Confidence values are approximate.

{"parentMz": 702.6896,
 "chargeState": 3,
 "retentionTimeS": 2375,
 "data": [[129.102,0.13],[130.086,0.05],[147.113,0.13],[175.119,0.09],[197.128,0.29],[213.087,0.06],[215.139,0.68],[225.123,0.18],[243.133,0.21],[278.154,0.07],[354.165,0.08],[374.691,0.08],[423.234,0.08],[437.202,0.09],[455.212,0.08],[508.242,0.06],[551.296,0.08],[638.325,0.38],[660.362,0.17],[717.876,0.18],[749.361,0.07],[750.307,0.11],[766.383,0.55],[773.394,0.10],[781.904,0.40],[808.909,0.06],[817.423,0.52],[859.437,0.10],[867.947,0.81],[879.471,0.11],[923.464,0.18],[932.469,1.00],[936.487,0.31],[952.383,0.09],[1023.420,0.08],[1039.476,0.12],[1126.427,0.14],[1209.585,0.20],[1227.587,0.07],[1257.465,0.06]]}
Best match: ELETAQDRNLGIQSQFTR
Probability: 99%
Mods: none | Elemental formula: C88H144N28O32 | Explained intensity: 83% | From protein: Nucleoprotein TPR (Tpr, F6ZDS4) | Location: 172-189 | Measured neutral mass: 2105.047 Da
Fragment ions: 175.119 [y1+], 423.234 [y3+], 551.296 [y4+], 638.325 [y5+], 766.383 [y6+], 879.471 [y7+], 936.487 [y8+], 660.362 [y11++], 717.876 [y12++], 781.904 [y13++], 817.423 [y14++], 867.947 [y15++], 932.469 [y16++], 243.133 [b2+], 1227.587 [b11+], 749.361 [y6-NH3+], 374.691 [y6-H2O++], 773.394 [y13-NH3++], 808.909 [y14-NH3++], 859.437 [y15-NH3++], 923.464 [y16-H2O++], 225.123 [b2-H2O+], 354.165 [b3-H2O+], 455.212 [b4-H2O+], 1039.476 [b9-H2O+], 1209.585 [b11-H2O+], 215.139 [a2+]

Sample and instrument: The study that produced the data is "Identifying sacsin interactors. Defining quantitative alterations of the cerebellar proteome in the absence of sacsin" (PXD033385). The study's record names Homo sapiens and Mus musculus. The sample: strain: C57BL/6; material: cerebellum; genotype: Sacs knockout; extract: whole tissue lysate (8 M urea); method: Orbitrap Exploris 480. The peptides come from proteins digested with trypsin. Ion dissociation was performed by HCD.